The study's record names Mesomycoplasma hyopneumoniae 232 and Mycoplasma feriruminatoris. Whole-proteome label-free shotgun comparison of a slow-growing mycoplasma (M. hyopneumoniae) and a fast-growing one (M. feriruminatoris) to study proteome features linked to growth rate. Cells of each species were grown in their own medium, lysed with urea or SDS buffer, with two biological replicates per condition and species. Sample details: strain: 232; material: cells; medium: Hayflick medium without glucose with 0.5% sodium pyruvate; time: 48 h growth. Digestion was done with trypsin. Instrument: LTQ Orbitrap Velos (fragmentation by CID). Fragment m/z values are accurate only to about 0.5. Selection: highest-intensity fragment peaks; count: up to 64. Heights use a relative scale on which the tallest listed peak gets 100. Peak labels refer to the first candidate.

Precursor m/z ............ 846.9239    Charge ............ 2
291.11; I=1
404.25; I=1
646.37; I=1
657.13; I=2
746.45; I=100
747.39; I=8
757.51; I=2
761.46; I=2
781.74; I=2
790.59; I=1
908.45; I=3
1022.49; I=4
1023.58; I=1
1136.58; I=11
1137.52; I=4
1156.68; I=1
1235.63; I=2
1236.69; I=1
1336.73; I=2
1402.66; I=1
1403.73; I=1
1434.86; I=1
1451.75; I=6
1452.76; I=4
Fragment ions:
291.11	y3
404.25	y4
646.37	y6
761.46	y7
908.45	y8
1022.49	y9
1136.58	y10
1235.63	y11
1336.73	y12
1451.75	y13
1402.66	b12
1023.58	y9+i
1137.52	y10+i
1236.69	y11+i
1403.73	b12+i
1452.76	y13+i
Top hit: IQDTVNNFDELLSGK
Reliability: firm, 99%
Modifications: none
Error: -2.0 ppm
Explained intensity: 29%
Bonds covered: 10 of 14
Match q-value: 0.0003
Source protein: ATP synthase subunit beta (atpD, Q601Z5)
Protein's organism: Mesomycoplasma hyopneumoniae